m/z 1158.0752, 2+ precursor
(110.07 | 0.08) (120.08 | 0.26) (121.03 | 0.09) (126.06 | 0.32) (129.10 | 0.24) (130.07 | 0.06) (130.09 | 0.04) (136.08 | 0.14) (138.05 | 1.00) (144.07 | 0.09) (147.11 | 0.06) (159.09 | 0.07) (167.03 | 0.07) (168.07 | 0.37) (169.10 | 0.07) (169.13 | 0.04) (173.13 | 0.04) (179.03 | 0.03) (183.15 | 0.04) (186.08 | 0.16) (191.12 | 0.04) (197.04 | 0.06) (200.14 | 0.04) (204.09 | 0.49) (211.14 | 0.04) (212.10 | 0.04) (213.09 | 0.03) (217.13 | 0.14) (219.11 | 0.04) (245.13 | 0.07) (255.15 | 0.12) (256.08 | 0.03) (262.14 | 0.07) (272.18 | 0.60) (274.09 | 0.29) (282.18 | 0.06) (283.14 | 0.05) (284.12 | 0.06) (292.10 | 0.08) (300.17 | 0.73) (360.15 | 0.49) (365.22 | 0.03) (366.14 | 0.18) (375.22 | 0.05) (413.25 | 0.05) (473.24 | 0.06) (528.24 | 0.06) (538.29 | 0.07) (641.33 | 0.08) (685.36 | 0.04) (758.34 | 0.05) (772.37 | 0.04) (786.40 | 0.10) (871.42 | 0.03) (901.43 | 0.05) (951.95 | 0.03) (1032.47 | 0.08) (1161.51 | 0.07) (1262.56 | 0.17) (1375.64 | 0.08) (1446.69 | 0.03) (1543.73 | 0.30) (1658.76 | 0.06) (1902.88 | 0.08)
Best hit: WLIPFDPALTEMDTFYLDK, probability 0.99
Theoretical neutral mass: 2314.1232 Da; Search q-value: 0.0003; Observed mass: 2314.136 Da
Fragment ions: 120.08 -> imm F; 129.10 -> y1-H2O+; 130.09 -> y1-NH3+; 136.08 -> imm Y; 147.11 -> y1+; 159.09 -> imm W; 262.14 -> y2+; 272.18 -> a2+; 282.18 -> int PAL; 284.12 -> int DPA; 300.17 -> b2+; 360.15 -> int PFD; 375.22 -> y3+; 413.25 -> b3+; 473.24 -> int IPFD; 528.24 -> int PFDPA; 538.29 -> y4+; 641.33 -> int PFDPAL; 685.36 -> y5+; 772.37 -> y13++; 786.40 -> y6+; 901.43 -> y7+; 951.95 -> y16++; 1032.47 -> y8+; 1161.51 -> y9+; 1262.56 -> y10+; 1375.64 -> y11+; 1446.69 -> y12+; 1543.73 -> y13+; 1658.76 -> y14+; 1902.88 -> y16+

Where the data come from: Proteolysis was carried out with trypsin. Instrument for these spectra: Q Exactive HF-X.